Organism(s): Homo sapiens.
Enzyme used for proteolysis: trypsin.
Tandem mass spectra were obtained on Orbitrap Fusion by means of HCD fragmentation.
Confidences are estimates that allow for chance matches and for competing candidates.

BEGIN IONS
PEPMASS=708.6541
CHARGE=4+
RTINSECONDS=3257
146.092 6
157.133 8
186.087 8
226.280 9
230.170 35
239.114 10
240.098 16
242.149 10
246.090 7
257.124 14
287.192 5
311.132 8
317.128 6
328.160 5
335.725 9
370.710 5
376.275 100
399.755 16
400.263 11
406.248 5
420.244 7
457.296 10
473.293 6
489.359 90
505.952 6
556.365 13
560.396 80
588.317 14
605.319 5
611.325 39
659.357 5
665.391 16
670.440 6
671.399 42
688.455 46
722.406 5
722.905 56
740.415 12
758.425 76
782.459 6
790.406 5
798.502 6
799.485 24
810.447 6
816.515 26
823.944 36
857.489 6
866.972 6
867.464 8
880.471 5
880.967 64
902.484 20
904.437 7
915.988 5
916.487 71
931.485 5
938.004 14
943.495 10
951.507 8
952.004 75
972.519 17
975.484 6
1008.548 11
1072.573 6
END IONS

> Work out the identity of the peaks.
376.275,y1
489.359,y2
560.396,y3
688.455,y4
816.515,y5
287.192,b1
457.296,b3
556.365,b4
671.399,b5
758.425,b6
857.489,b7
972.519,b8
665.391,b9^2
722.905,b10^2
823.944,b12^2
880.967,b13^2
916.487,b14^2
952.004,b15^2
1008.548,b16^2
1072.573,b17^2
670.440,y4-H2O
799.485,y5-NH3
740.415,b6-H2O
943.495,b15-NH3^2
186.087,int NA
242.149,int IQ
246.090,int MN
257.124,int QQ
317.128,int AMN
328.160,int QQA
473.293,int DK(+229.16)
588.317,int DK(+229.16)D
659.357,int DK(+229.16)DA
230.170,whole tag

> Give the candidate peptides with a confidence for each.
(+229.16)-GLGVDSVDK(+229.16)DAMNAAIQQAIK(+229.16) - 0.99

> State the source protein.
Cytoplasmic 60S subunit biogenesis factor ZNF622 (ZNF622, Q969S3), residues 117 to 137.

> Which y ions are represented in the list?
y1, y2, y3, y4 and y5.

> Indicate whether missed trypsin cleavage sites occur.
Number missed: 1, directly after K9.